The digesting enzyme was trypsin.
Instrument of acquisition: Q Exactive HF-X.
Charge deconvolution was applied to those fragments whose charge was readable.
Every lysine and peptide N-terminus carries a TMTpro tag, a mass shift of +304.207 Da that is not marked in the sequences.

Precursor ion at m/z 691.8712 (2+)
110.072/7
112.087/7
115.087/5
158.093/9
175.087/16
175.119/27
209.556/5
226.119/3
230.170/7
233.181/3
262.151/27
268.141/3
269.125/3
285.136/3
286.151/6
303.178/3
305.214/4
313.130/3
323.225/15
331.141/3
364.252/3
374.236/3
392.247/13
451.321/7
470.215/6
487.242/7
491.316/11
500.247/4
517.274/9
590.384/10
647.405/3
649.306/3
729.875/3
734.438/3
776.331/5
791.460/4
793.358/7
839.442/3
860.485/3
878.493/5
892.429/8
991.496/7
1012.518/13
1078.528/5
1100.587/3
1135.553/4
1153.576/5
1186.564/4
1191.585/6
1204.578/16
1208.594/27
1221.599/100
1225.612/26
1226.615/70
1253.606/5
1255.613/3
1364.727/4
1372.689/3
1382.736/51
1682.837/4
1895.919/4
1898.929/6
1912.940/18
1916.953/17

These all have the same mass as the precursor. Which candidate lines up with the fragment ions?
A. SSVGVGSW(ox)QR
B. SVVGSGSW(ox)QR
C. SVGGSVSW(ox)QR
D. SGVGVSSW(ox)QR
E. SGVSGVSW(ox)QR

B, sequence SVVGSGSW(ox)QR.

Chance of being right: 0.90
Ion assignments: 112.087 is immonium R-NH3; 158.093 is y1-NH3; 175.119 is y1; 286.151 is y2-NH3; 303.178 is y2; 305.214 is whole tag; 364.252 is a1; 392.247 is b1; 487.242 is y9-H2O²⁺; 491.316 is b2; 590.384 is b3; 647.405 is b4; 649.306 is y5; 734.438 is b5; 776.331 is y7-NH3; 791.460 is b6; 793.358 is y7; 860.485 is b7-H2O; 878.493 is b7; 892.429 is y8; 991.496 is y9; 1382.736 is p